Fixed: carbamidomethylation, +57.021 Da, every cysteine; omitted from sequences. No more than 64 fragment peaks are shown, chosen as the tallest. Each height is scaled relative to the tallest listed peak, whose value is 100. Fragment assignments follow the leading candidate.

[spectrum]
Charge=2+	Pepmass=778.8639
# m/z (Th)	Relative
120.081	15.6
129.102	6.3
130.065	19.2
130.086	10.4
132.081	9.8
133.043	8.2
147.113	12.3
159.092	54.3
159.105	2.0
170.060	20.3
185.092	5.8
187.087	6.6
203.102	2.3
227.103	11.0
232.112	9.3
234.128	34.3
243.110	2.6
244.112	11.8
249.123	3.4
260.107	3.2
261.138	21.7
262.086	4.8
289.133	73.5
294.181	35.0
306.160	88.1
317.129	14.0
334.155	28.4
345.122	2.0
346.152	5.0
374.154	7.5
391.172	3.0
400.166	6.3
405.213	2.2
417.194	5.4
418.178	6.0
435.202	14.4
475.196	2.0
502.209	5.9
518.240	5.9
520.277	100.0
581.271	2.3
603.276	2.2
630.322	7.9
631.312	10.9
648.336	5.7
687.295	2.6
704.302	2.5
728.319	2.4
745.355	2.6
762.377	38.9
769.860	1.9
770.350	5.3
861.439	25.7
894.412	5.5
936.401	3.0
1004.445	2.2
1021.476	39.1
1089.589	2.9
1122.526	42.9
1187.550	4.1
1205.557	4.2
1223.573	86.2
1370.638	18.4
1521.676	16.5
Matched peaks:
147.113,y1 +K
294.181,y2 +F
520.277,y4 +PE
648.336,y5 +Q
762.377,y6 +N
861.439,y7 +V
1021.476,y8 +C
1122.526,y9 +T
1223.573,y10 +T
1370.638,y11 +F
334.155,b2 +WF
435.202,b3 +T
129.102,y1-18
130.086,y1-17
405.213,y3-18
630.322,y5-18
631.312,y5-17
745.355,y6-17
1004.445,y8-17
1205.557,y10-18
417.194,b3-18
518.240,b4-18
306.160,a2
769.860,prec-18^2
770.350,prec-17^2
185.092,internal TT-18
203.102,internal TT
227.103,internal PE
232.112,internal CV-28
243.110,internal NQ
249.123,internal FT
260.107,internal CV
262.086,internal TC
475.196,internal TCVN
502.209,internal CVNQ
120.081,imm. F
133.043,imm. C(cam)
159.092,imm. W
Sequences that fit:
#1 WFTTCVNQPEFK	secure, 99%
Mods: only the fixed ones | Chemical formula: C72H101N17O20S | Intensity explained: 72% | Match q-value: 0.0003 | Organism: Nematostella vectensis | Residues whose order the peaks leave open: P9-E10

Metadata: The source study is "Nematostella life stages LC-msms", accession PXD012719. Taxon: Nematostella vectensis. Proteins were proteolysed with trypsin. Acquired on Q Exactive. Multiply charged fragments may be listed at their singly charged m/z, since the data were charge-deconvoluted.